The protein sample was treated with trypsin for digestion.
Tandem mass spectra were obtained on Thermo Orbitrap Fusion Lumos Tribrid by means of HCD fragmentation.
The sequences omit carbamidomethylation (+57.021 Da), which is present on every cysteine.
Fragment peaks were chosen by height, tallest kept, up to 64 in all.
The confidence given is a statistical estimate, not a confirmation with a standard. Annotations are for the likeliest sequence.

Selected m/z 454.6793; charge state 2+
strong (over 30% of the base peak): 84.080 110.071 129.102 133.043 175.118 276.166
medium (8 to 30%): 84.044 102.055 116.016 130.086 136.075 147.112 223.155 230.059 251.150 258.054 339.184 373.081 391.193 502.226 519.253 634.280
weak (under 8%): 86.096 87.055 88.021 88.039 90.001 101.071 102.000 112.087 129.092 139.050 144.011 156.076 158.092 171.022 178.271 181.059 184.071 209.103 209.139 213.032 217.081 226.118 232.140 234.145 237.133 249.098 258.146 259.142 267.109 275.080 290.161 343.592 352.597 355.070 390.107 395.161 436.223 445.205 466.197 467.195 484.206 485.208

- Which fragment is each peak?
    84.044 imm Q-NH3
  87.055 imm N
  88.039 imm D
  101.071 imm Q
  112.087 imm R-NH3
  133.043 a1
  158.092 y1-NH3
  175.118 y1
  258.054 b2-NH3
  259.142 y2-NH3
  275.080 b2
  276.166 y2
  373.081 b3-NH3
  390.107 b3
  391.193 y3
  502.226 y4-NH3
  519.253 y4
  634.280 y5

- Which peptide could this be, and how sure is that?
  {"CNDQDTR": "near certain, 98%"}

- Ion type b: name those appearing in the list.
  b2 and b3.